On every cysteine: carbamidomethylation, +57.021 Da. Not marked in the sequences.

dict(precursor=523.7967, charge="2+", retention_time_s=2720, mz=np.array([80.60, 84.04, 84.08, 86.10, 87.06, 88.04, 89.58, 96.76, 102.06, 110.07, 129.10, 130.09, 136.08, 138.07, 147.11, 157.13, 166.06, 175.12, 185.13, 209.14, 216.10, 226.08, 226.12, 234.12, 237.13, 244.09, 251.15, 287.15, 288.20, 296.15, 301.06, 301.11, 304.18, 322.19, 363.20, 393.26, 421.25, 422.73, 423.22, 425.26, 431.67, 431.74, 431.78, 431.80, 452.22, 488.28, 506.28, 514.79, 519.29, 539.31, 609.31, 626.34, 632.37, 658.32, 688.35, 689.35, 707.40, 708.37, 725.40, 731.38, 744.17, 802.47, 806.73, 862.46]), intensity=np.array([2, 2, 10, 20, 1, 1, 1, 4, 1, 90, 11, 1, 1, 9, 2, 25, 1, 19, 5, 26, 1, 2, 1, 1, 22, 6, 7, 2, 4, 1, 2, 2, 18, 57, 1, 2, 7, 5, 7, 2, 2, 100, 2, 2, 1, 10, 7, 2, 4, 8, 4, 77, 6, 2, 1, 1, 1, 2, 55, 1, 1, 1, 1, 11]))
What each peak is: 86.10 imm(L/I), 87.06 imm(N), 110.07 imm(H), 157.13 a2+, 175.12 y1+, 185.13 b2+, 209.14 int HV-CO, 237.13 int HV, 251.15 int LH, 288.20 y2+, 304.18 b3-H2O+, 322.19 b3+, 363.20 y6++, 393.26 a4+, 421.25 b4+, 422.73 y7-H2O++, 423.22 y7-NH3++, 425.26 y3+, 431.74 y7++, 488.28 y8++, 514.79 precursor-H2O++, 539.31 y4+, 609.31 y5-NH3+, 626.34 y5+, 707.40 y6-H2O+, 725.40 y6+, 862.46 y7+
Candidates:
1. ALHVSNHIR (50%)
2. AIHVSNHIR (50%)
These differ only by I and L, which have the same mass.

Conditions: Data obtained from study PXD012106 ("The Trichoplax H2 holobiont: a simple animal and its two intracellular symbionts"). This one is from Trichoplax sp. H2. Sample details: material: whole animals. The sample was digested using trypsin. Fragmentation by HCD; spectra measured on Q Exactive.